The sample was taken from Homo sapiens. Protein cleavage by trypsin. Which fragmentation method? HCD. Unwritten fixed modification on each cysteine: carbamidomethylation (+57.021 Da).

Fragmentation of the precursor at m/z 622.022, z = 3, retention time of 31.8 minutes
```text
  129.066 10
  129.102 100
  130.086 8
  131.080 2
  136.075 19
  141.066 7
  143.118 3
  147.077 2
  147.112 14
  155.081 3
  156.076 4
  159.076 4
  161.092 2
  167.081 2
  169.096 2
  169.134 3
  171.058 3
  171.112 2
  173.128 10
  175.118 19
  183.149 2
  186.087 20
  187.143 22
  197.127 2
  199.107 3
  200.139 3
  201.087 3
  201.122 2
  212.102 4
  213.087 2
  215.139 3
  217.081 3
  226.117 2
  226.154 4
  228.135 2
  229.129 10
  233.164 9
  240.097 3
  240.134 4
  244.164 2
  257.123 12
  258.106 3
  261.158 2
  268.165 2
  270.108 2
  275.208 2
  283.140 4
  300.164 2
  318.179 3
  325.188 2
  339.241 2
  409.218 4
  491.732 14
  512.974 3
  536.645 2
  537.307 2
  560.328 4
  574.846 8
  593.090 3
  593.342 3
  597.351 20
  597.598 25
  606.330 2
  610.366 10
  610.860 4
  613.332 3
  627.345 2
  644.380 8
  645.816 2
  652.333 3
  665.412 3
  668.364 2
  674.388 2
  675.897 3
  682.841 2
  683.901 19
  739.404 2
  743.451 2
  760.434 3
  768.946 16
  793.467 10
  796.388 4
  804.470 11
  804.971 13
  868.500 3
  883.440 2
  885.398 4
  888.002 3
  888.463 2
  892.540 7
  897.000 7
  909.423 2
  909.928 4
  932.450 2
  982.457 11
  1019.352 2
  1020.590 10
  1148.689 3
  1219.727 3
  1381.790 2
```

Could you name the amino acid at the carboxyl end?
R = arginine.

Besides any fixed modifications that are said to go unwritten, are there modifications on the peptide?
No, none.

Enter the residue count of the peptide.
It has 18 residues.

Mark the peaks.
129.066 (b2), 175.118 (y1), 186.087 (b3), 229.129 (a4), 257.123 (b4), 318.179 (int GLF), 409.218 (y3), 537.307 (y4), 560.328 (y15^3), 574.846 (y9^2), 610.366 (y10^2), 665.412 (y5), 683.901 (y11^2), 760.434 (y13-NH3^2), 768.946 (y13^2), 793.467 (y6), 804.470 (y14^2), 804.971 (y14^2 13C), 868.500 (y16^2), 888.002 (y17-H2O^2), 892.540 (y7), 897.000 (y17^2), 1020.590 (y8), 1148.689 (y9), 1219.727 (y10)

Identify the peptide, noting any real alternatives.
AGGAAGLFAKQVQKKFSR [confident]